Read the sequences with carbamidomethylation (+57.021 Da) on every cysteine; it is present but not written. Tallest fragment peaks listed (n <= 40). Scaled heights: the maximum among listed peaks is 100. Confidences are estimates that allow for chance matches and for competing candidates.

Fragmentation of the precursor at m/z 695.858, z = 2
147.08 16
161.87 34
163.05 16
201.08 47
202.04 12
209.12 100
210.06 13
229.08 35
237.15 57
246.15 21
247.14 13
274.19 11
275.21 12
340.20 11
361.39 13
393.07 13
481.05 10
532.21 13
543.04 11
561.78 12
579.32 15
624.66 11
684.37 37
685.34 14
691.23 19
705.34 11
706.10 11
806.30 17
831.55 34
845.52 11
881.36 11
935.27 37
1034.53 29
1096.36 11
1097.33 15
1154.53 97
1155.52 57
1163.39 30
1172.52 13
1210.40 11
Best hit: AM[Oxidation]NNIM[Oxidation]PVLEVK, 90%
Modifications: oxidation on M2 and oxidation on M6 | Explained intensity: 24% | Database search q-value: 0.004 | Source protein: Small ribosomal subunit protein uS7 (rpsG, D6GR11) | Taxon: Filifactor alocis | Neutral mass: 1389.701 Da | Order taken from the database: A1-M2, N3-I5, P7-E10
Identified fragments: 147.08 y1 +K, 246.15 y2 +V, 684.37 y6, 831.55 y7 +M[Oxidation], 1172.52 y10 +NNI, 229.08 y2-NH3, 201.08 b2-H2O, 532.21 a5, 685.34 y6+i

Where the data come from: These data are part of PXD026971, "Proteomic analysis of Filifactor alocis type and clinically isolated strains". Species sampled: Filifactor alocis. Proteolysis: trypsin. Mass spectrometer: Orbitrap Fusion. Fragmentation method: HCD. The fragment scans are low resolution (about ±0.5 m/z).